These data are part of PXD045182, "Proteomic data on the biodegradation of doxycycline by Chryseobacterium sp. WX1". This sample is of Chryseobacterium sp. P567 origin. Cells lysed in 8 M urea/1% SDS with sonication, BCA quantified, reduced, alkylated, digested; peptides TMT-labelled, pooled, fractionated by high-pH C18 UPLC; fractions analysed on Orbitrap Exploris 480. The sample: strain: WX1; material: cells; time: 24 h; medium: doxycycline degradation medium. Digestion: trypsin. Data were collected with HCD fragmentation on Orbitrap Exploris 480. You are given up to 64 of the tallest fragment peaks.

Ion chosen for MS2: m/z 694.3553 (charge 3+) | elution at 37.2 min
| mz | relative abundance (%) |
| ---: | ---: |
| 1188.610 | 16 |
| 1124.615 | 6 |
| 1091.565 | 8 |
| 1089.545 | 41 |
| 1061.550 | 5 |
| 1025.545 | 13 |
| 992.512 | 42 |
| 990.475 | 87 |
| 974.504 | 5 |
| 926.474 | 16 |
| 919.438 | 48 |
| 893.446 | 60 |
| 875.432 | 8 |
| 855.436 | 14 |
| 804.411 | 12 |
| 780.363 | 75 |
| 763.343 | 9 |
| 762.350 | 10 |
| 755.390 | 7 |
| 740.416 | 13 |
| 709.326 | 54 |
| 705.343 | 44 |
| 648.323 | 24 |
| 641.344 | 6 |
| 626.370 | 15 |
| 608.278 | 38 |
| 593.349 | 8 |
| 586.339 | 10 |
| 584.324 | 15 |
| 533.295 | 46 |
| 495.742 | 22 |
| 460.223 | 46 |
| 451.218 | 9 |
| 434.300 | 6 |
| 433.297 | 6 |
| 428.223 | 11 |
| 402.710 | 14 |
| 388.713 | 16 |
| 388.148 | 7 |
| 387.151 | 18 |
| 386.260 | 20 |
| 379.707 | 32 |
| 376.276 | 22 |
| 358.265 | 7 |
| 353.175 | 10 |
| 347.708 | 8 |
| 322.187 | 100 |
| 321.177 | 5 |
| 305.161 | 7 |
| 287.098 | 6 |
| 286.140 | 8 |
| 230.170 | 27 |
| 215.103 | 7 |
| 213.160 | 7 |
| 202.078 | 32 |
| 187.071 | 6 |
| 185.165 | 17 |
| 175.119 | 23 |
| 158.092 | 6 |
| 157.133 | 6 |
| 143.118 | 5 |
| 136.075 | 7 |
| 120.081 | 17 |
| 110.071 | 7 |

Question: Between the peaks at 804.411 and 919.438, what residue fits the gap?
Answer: Gap: 115.027 | Match: aspartate (D) | Residue mass: 115.027

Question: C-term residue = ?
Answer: Arginine, R.

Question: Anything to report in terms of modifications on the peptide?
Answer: Yes, a TMT 6/10/11-plex tag on the N-terminus, oxidation on M3 and deamidation on N4.

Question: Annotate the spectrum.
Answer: y1 +R at 175.119, y2 +F at 322.187, y5 +GND at 608.278, y6 +T at 709.326, y7 +A at 780.363, y8 +I at 893.446, y9 +V at 992.512, b2 +[TMT6plex]-GV at 386.260, b3 +M[Oxidation] at 533.295, b4 +N[Deamidated] at 648.323, b5 +G at 705.343, b6 +V at 804.411, b7 +D at 919.438, b8 +A at 990.475, b9 +V at 1089.545, b10 +V at 1188.610, y1-17 at 158.092, y2-17 at 305.161, y7-18 at 762.350, y7-17 at 763.343, y8-18 at 875.432, y9-18 at 974.504, b4-64 at 584.324, b5-64 at 641.344, b6-64 at 740.416, b7-64 at 855.436, b8-64 at 926.474, b9-64 at 1025.545, b10-64 at 1124.615, a2 at 358.265, a9 at 1061.550, int(VI-28) at 185.165, int(DA) at 187.071, int(VI) at 213.160, int(VD) at 215.103, int(VDA) at 286.140, int(GND) at 287.098, int(N[Deamidated]GVD) at 387.151, int(TGND) at 388.148, imm F at 120.081, cleaved tag at 230.170

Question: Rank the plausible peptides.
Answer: [TMT6plex]-GVM[Oxidation]N[Deamidated]GVDAVVIATGNDFR - 0.99